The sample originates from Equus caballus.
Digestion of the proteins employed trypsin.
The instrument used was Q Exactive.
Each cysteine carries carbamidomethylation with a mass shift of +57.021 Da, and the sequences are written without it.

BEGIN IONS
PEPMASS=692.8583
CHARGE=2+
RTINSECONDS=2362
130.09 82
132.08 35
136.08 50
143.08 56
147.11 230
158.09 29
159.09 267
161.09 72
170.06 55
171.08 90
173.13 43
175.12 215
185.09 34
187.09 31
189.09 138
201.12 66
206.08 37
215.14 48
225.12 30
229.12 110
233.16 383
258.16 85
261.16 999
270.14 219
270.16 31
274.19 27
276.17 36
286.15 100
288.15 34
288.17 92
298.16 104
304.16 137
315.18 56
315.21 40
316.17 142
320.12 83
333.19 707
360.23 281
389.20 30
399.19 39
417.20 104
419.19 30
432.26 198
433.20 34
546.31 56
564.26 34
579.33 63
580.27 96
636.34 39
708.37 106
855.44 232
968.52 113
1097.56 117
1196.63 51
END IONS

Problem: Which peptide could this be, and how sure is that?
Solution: STVEIFKFEER - 0.99

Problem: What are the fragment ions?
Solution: {"855.44": "y6", "270.14": "b3-18", "175.12": "y1", "189.09": "b2", "304.16": "y2", "1097.56": "y8", "968.52": "y7", "708.37": "y5", "417.20": "b4", "286.15": "y2-18", "580.27": "y4", "171.08": "b2-18", "161.09": "a2", "1196.63": "y9", "399.19": "b4-18", "433.20": "y3", "288.15": "b3", "389.20": "a4", "158.09": "y1-17"}

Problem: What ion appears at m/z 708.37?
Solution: m/z 708.37 corresponds to y5, i.e. the last 5 residues (KFEER), charge 1+.